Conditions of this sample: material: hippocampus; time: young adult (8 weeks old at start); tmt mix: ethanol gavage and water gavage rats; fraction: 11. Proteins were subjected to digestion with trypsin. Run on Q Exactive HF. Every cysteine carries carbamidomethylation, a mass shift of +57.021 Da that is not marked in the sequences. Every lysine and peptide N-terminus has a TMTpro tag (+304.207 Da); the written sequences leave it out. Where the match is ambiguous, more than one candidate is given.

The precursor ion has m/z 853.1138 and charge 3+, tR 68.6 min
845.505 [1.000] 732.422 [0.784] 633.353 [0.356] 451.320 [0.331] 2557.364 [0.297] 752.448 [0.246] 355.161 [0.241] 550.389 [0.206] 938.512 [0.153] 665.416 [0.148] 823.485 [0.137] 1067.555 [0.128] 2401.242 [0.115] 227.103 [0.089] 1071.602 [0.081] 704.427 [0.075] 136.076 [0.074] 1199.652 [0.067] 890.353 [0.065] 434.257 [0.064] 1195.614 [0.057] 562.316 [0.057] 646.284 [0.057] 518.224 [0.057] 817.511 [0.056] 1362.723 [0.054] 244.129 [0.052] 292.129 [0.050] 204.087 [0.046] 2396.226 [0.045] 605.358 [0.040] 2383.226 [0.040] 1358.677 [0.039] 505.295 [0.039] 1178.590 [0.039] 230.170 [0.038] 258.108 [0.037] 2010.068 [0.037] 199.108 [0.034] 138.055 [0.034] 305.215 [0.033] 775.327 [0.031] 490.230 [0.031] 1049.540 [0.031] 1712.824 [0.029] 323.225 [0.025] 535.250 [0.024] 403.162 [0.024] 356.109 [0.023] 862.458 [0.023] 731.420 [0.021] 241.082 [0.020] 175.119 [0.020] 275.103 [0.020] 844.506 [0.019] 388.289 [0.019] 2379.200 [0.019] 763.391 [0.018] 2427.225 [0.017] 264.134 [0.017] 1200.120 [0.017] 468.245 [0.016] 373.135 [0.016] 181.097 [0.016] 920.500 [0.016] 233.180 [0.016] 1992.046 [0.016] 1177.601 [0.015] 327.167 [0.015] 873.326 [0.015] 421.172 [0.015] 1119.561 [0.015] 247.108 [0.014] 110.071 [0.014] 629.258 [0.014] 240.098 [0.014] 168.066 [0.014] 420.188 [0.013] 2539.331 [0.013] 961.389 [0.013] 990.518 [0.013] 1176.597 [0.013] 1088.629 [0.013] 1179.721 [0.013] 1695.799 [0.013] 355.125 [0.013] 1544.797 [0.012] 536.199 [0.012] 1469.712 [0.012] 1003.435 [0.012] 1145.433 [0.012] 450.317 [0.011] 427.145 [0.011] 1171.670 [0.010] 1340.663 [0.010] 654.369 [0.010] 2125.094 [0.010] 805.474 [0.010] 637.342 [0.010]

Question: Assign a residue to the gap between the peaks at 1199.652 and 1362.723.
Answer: The gap comes to 163.071. The residue that fits is tyrosine (Y), residue mass 163.063.

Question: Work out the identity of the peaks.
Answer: 451.320 [y1 +K], 550.389 [y2 +V], 665.416 [y3 +D], 752.448 [y4 +S], 823.485 [y5 +A], 938.512 [y6 +D], 1067.555 [y7 +E], 1195.614 [y8 +Q], 1358.677 [y9 +Y], 1712.824 [y12 +PEQ], 434.257 [b1 +E], 505.295 [b2 +A], 562.316 [b3 +G], 633.353 [b4 +A], 732.422 [b5 +V], 845.505 [b6 +L], 1071.602 [b8 +PE], 1199.652 [b9 +Q], 1362.723 [b10 +Y], 805.474 [y5-H2O], 920.500 [y6-H2O], 1049.540 [y7-H2O], 1177.601 [y8-H2O], 1178.590 [y8-NH3], 1340.663 [y9-H2O], 1469.712 [y10-NH3], 1695.799 [y12-NH3], 605.358 [a4], 704.427 [a5], 817.511 [a6], 1171.670 [a9], 199.108 [internal PE-CO], 227.103 [internal PE], 240.098 [internal EQ-H2O], 258.108 [internal EQ], 264.134 [internal QY-CO], 292.129 [internal QY], 355.125 [internal QED-H2O], 355.161 [internal PEQ], 373.135 [internal QED], 403.162 [internal EQY-H2O], 420.188 [internal QYQ], 421.172 [internal EQY], 468.245 [internal LPEQ], 518.224 [internal PEQY], 536.199 [internal YQED], 646.284 [internal PEQYQ], 775.327 [internal PEQYQE], 136.076 [immonium Y], 305.215 [tag ion]

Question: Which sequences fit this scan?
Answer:
1. EAGAVLPEQYQEDASDVK [0.99]
Another precursor seems to contribute: QDQSVQEEELTLVVPRPER, 3+, precursor 852.79. Ions: 175.119 [y1], 654.369 [y5], 763.391 [b4], 862.458 [b5], 990.518 [b6], 1119.561 [b7], 1179.721 [y10]